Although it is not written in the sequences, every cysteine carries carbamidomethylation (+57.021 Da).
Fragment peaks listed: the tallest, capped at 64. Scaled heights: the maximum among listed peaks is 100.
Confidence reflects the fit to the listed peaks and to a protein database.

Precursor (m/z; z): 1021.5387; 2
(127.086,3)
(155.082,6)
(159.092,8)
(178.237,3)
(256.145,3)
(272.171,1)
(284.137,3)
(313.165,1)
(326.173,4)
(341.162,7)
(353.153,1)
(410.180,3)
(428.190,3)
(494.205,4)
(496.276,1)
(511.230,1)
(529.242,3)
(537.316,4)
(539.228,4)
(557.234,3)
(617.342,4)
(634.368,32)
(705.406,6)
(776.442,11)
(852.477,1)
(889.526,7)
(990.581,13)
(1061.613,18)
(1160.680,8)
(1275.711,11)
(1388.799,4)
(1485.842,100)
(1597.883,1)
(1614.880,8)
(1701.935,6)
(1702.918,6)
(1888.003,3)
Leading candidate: GPWSEPLDVATIAAPPPAPR
Probability correct: 99%
Theoretical neutral mass: 2041.0633 Da; Precursor error: -0.2 ppm; Share of listed intensity explained: 95%; Backbone bonds with an ion: 15 of 19; Protein: Fibronectin type-III domain-containing protein 3a isoform X1 (LOC113501482, A0A7E5WE53); Residues: 1061-1080; Organism: Trichoplusia ni; Order not shown by the fragments: G1-P2, P16-A18, P19-R20
Annotated peaks: y2 = 272.17, y5 = 537.32, y6 = 634.37, y7 = 705.41, y8 = 776.44, y9 = 889.53, y10 = 990.58, y11 = 1061.61, y12 = 1160.68, y13 = 1275.71, y14 = 1388.80, y15 = 1485.84, y16 = 1614.88, y17 = 1701.94, y18 = 1888.00, b2 = 155.08, b3 = 341.16, b4 = 428.19, b5 = 557.23, y6-NH3 = 617.34, y16-NH3 = 1597.88, b4-H2O = 410.18, b5-H2O = 539.23, a2 = 127.09, a3 = 313.17, a5 = 529.24, PW-CO internal = 256.15, PW internal = 284.14, PLD internal = 326.17, PLDVA internal = 496.28, immonium W = 159.09

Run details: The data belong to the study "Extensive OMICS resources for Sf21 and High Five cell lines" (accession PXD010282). Species listed for the study: Spodoptera frugiperda and Trichoplusia ni. The sample: strain: High Five; material: cells; extract: tryptic peptides, high pH reversed-phase prefractionated; method: MaxQuant Andromeda peak list, HCD FTMS. Digestion of the proteins employed trypsin. The peak lists were processed by MaxQuant, which moves fragments of known charge to their 1+ m/z.